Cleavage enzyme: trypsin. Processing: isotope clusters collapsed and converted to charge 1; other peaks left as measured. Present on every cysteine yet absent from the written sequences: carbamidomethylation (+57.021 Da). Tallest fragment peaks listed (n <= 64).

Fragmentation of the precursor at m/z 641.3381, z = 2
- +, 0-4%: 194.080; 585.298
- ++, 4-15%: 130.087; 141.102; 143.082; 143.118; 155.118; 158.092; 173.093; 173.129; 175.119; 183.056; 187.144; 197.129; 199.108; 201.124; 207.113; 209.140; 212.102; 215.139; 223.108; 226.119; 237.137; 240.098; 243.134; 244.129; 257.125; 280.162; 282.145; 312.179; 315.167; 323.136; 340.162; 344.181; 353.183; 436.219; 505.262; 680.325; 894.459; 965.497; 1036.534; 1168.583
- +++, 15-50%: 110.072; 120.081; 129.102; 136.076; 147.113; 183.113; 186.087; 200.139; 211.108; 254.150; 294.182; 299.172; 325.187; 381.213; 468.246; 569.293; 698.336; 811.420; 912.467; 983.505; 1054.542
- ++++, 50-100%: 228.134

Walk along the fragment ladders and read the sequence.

At charge 2+, a precursor m/z of 641.3381 gives a neutral mass of 1280.662 Da.

y ladder, read from the C-terminal end, beginning with water plus a proton (19.018):
y1 147.113: +128.095 = K
y2 294.182: +147.069 = F
y3 381.213: +87.031 = S
y4 468.246: +87.033 = S
y5 569.293: +101.047 = T
y6 698.336: +129.043 = E
y7 811.420: +113.084 = L/I
y8 912.467: +101.047 = T
y9 983.505: +71.038 = A
y10 1054.542: +71.037 = A
y11 1168.583: +114.041 = N
Difference between MH+ and the last y ion: 113.09 = L/I

Reading the b ions from the N-terminus, with a proton (1.007) as the start:
b2 228.134: +227.127 = a gap (could be A + R, or L/I + N, or Q + V, in either order)
b3 299.172: +71.038 = A

Spectrum assigned to LNAATLETSSFK (calc. 1280.661 Da). These steps cannot tell L from I.

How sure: near certain, 99%
Matched peaks:
120.081 F immonium
129.102 y1-H2O
130.087 y1-NH3
143.082 AA internal
147.113 y1
158.092 NA-CO internal
173.093 AT internal
186.087 NA internal
187.144 TL-CO internal
197.129 TL-H2O internal
200.139 a2
211.108 b2-NH3
215.139 TL internal
226.119 AAT-H2O internal
228.134 b2
243.134 LE internal
244.129 AAT internal
257.125 NAA internal
282.145 b3-NH3
294.182 y2
299.172 b3
344.181 TLE internal
353.183 b4-NH3
381.213 y3
468.246 y4
569.293 y5
680.325 y6-H2O
698.336 y6
811.420 y7
894.459 y8-H2O
912.467 y8
965.497 y9-H2O
983.505 y9
1036.534 y10-H2O
1054.542 y10
1168.583 y11